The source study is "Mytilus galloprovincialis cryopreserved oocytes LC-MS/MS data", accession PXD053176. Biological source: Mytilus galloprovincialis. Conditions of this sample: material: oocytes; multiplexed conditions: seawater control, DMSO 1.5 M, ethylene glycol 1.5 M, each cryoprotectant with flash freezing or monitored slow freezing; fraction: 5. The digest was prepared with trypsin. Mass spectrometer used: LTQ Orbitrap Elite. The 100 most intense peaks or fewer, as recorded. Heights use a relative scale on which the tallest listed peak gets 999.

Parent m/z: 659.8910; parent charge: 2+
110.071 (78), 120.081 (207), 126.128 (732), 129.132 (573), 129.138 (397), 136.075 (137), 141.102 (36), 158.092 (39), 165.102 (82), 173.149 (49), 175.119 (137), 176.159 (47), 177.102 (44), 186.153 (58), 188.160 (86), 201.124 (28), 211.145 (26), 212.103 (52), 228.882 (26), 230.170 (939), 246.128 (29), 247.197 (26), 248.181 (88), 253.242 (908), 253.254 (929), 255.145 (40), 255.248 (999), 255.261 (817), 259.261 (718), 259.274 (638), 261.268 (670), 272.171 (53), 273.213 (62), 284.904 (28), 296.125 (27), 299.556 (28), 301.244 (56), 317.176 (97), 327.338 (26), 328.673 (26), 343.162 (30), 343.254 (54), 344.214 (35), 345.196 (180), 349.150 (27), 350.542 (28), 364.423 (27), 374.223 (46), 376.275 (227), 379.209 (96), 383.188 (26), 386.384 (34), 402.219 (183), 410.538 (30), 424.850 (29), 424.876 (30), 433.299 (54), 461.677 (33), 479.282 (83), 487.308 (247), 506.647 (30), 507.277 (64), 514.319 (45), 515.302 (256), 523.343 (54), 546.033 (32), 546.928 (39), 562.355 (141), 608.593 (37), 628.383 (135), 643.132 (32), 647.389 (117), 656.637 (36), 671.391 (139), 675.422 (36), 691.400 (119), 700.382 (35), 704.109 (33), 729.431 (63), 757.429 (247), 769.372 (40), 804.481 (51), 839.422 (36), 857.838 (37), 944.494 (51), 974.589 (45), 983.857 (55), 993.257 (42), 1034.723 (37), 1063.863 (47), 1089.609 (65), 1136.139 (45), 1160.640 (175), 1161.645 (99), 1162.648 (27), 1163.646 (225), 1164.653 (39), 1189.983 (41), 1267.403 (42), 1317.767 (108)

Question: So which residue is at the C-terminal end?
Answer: Lysine (K)

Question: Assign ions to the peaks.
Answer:
| m/z | ion |
|---|---|
| 376.275 | y1 |
| 562.355 | y2 |
| 691.400 | y3 |
| 804.481 | y4 |
| 974.589 | y6 |
| 345.196 | b1 |
| 402.219 | b2 |
| 515.302 | b3 |
| 628.383 | b4 |
| 757.429 | b5 |
| 479.282 | y6-NH3 2+ |
| 374.223 | a2 |
| 487.308 | a3 |
| 729.431 | a5 |
| 230.170 | whole tag |
| 126.128 | reporter ion |
| 129.132 | reporter ion |
| 129.138 | reporter ion |

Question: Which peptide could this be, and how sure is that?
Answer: [+229.1629]-DGILEWK[+229.1629] (prob. 0.99)

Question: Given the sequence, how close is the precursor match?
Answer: Error -1.8 ppm vs. calculated m/z 659.8922.

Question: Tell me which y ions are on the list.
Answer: y1, y2, y3, y4 and y6.

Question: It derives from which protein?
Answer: EF-hand domain-containing protein (MGAL_10B007639, A0A8B6D2T9), residues 79 to 85.